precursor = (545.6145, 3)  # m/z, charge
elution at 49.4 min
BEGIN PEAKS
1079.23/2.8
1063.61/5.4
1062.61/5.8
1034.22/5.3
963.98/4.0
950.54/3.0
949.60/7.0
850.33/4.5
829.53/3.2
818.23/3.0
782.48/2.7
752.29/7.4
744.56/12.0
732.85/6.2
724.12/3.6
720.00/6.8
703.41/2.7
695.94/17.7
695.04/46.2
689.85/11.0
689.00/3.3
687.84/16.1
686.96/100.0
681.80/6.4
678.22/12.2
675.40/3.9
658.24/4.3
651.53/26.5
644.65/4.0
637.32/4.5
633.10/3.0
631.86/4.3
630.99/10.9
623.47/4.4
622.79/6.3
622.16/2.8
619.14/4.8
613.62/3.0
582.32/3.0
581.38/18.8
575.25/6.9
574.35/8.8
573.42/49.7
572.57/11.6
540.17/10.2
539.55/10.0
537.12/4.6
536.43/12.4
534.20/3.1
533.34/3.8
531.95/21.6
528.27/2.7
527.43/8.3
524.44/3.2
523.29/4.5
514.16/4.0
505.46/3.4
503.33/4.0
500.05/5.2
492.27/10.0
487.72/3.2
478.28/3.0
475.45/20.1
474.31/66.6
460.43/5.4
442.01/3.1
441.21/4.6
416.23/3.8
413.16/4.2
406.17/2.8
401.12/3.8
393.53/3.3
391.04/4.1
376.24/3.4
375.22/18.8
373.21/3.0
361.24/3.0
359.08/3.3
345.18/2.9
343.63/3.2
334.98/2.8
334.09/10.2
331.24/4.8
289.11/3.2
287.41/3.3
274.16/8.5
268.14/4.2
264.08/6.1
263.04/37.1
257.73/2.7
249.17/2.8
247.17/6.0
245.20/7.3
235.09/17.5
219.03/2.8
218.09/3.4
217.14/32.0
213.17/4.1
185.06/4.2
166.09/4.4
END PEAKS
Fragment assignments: 289.11 (y2) | 572.57 (y10 2+) | 651.53 (y12 2+) | 686.96 (y13 2+) | 744.56 (y14 2+) | 263.04 (b2) | 334.09 (b3) | 391.04 (b4) | 492.27 (b5) | 474.31 (b5-H2O) | 235.09 (a2) | 539.55 (precursor-H2O 3+) | 475.45 (b5-H2O isotope)
Rank 1: FDAGTYVALTHAVNR - very high
Mods: none
Molecular formula: C73H111N21O22
Error: +0.3 ppm
Matched intensity: 36%
Backbone bonds with an ion: 6 of 14
Protein: Homoserine O-acetyltransferase (metX, U1FEN6)
Neutral mass: 1633.822 Da

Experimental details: Biological source: Cutibacterium granulosum DSM 20700. The protein sample was treated with trypsin for digestion. Fragmentation by CID; spectra measured on Orbitrap Fusion Lumos. Fragment m/z values are accurate only to about 0.5.